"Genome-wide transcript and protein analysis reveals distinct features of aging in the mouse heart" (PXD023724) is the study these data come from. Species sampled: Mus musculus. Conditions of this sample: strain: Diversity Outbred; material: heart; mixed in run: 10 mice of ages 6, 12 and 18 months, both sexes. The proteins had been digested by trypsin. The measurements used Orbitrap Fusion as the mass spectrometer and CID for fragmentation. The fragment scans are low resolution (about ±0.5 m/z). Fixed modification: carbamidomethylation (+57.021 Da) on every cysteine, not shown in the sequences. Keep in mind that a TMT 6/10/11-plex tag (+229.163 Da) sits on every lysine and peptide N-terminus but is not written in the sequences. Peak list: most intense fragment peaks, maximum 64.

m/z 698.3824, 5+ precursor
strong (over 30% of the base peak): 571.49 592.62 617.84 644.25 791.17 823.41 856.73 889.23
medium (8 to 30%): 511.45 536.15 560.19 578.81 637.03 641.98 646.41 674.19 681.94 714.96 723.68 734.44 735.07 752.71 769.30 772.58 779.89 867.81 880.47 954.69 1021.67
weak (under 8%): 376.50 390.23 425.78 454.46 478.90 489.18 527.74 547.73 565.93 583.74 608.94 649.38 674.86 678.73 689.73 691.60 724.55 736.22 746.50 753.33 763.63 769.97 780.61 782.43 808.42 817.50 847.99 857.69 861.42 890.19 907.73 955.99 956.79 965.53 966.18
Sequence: no reliable match